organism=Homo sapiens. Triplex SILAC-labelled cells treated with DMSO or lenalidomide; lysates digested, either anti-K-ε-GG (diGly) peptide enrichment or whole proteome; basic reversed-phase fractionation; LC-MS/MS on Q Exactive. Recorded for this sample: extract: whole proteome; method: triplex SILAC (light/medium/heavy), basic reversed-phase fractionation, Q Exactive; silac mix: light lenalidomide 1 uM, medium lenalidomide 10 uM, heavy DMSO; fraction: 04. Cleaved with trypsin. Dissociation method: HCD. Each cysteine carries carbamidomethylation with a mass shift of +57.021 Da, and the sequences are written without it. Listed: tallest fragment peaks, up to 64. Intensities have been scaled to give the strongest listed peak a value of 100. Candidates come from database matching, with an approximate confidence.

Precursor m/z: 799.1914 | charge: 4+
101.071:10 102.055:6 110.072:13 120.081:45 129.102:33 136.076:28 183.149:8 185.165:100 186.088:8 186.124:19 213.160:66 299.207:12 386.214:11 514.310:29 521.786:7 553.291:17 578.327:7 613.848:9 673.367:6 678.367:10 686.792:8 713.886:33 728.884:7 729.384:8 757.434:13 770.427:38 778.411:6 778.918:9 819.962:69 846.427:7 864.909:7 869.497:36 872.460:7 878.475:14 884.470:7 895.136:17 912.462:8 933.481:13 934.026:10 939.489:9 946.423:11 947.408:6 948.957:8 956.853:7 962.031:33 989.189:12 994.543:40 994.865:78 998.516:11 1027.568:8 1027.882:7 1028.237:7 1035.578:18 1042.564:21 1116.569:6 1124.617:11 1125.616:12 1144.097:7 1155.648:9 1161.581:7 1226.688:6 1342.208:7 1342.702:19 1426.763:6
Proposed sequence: LVLGKPLGEGCFGQVVLAEAIGLDKDKPNR
Confidence: firm, 99%
Mods: only the fixed ones
Elemental formula: C142H237N39O42S
Backbone bonds with an ion: 18 of 29
Observed mass: 3192.736 Da
Order taken from the database: L3-K5, P6-E9, G10-C11, G13-Q14, G22-L23, K25-D26, P28-R30
Ions assigned: 386.214 [y3]; 514.310 [y4]; 757.434 [y6]; 872.460 [y7]; 1042.564 [y9]; 521.786 [y9++]; 1155.648 [y10]; 578.327 [y10++]; 1226.688 [y11]; 613.848 [y11++]; 678.367 [y12++]; 1426.763 [y13]; 713.886 [y13++]; 770.427 [y14++]; 819.962 [y15++]; 869.497 [y16++]; 962.031 [y18++]; 1035.578 [y19++]; 1144.097 [y21++]; 1342.208 [y25++]; 895.136 [y25+++]; 994.543 [y28+++]; 1027.568 [y29+++]; 213.160 [b2]; 1124.617 [b11]; 728.884 [b14++]; 778.411 [b15++]; 185.165 [a2]; 186.088 [int GQ]; 186.124 [int GK]; 299.207 [int LGK]; 101.071 [immonium Q]; 102.055 [immonium E]; 120.081 [immonium F]; 729.384 [b14++ isotope]; 778.918 [b15++ isotope]; 1125.616 [b11 isotope]; 1342.702 [y25++ isotope]